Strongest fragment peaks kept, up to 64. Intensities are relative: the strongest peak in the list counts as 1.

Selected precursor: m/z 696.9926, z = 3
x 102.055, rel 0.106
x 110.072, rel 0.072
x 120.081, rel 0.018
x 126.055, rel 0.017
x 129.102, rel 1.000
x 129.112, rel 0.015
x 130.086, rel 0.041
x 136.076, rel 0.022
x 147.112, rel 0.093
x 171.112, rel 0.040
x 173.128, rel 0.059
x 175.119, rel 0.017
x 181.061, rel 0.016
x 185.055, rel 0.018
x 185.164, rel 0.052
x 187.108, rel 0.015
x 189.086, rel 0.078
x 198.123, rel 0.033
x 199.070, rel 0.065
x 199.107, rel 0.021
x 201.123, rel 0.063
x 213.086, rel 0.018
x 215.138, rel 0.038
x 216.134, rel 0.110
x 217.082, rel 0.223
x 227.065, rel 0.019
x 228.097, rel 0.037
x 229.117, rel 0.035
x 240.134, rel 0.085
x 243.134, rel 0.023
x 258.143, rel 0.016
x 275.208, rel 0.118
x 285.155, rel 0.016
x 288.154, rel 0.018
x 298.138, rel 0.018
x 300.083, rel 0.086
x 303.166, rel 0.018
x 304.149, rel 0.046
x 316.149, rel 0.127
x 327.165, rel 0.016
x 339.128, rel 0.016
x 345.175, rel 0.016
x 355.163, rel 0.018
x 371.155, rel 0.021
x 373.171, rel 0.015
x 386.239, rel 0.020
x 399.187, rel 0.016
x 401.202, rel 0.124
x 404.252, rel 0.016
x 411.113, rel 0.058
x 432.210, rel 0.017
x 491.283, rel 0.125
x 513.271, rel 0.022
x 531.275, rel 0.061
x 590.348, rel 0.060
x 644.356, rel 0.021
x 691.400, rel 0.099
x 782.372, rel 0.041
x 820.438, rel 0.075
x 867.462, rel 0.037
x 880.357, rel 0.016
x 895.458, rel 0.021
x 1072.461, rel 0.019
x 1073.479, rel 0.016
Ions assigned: 147.112 (y1); 275.208 (y2); 404.252 (y3); 491.283 (y4); 590.348 (y5); 691.400 (y6); 820.438 (y7); 216.134 (b2); 303.166 (b3); 432.210 (b4); 531.275 (b5); 644.356 (b6); 129.102 (y1-18); 130.086 (y1-17); 386.239 (y3-18); 198.123 (b2-18); 199.107 (b2-17); 285.155 (b3-18); 513.271 (b5-18); 1072.461 (b10-98); 288.154 (internal TVS); 298.138 (internal SEV-18); 316.149 (internal SEV); 327.165 (internal KSE-18); 345.175 (internal KSE); 102.055 (E immonium)
Putative peptide: SKSEVIEDS(+79.97)DVETVSEKK (99%)
Elemental formula: C83H142N21O39P
Mass error: +2.3 ppm
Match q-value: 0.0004
Measured neutral mass: 2087.956 Da
Order taken from the database: S1-K2, E7-V11

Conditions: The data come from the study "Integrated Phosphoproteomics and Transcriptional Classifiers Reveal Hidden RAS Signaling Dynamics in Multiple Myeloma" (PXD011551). This sample is of Homo sapiens origin. Recorded for this sample: health: multiple myeloma; strain: MM.1S; extract: phosphopeptide enrichment (Fe3+-IMAC). Digestion enzyme: trypsin. Acquisition details: instrument Q Exactive Plus, fragmentation HCD.